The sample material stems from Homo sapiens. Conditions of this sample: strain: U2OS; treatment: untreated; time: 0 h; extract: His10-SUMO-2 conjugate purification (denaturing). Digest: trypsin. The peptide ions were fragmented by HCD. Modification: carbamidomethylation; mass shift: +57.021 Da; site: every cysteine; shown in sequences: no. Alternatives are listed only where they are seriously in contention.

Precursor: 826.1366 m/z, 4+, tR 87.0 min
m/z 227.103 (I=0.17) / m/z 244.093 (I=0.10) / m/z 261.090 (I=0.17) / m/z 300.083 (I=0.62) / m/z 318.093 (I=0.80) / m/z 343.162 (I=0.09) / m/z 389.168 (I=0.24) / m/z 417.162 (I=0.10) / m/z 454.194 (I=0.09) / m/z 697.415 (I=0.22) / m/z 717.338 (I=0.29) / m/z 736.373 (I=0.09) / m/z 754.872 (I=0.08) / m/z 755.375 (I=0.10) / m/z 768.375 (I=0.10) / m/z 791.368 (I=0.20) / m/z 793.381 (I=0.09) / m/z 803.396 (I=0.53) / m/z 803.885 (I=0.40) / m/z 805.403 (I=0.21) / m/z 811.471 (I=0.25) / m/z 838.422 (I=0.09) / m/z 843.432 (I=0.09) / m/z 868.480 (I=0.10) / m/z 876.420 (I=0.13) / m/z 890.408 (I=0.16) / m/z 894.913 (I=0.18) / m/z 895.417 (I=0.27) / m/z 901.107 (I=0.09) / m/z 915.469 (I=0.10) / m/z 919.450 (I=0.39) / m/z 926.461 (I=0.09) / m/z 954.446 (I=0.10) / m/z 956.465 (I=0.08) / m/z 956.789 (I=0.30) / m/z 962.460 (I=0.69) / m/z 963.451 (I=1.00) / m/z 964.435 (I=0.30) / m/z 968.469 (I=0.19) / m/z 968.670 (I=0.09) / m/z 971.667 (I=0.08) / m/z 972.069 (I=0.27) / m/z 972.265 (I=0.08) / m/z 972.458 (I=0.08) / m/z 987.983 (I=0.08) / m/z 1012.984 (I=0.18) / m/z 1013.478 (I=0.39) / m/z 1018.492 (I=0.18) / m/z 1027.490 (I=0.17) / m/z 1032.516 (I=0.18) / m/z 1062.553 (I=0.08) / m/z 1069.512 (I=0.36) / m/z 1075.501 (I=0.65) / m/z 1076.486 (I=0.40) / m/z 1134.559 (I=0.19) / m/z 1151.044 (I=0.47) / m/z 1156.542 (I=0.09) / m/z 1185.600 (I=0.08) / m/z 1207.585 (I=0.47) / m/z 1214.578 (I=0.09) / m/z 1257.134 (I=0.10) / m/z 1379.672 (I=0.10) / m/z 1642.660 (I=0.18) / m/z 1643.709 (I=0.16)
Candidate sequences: {"DSDVEGGEVLYLVHYCGWNVRYDEWIK": 0.90}
Molecular formula: C150H213N37O46S
Monoisotopic mass: 3300.5186 Da
Mass error: -0.4 ppm
Intensity explained: 47%
Bonds covered: 10 of 26
Protein: AT-rich interactive domain-containing protein 4B (ARID4B, Q4LE39)
Location: 594-620
Organism: Homo sapiens
Measured neutral mass: 3300.517 Da
Residues the ladder does not order: D1-D3, G6-E8, Y15-K27
Annotation: {"894.913": "y13++", "963.451": "y14++", "1012.984": "y15++", "1069.512": "y16++", "1151.044": "y17++", "1207.585": "y18++", "805.403": "y18+++", "1257.134": "y19++", "838.422": "y19+++", "919.450": "y22+++", "962.460": "y23+++", "318.093": "b3", "417.162": "b4", "954.446": "y14-H2O++", "300.083": "b3-H2O", "389.168": "a4", "244.093": "internal EGG", "343.162": "internal VEGG", "895.417": "y13++ isotope", "1013.478": "y15++ isotope"}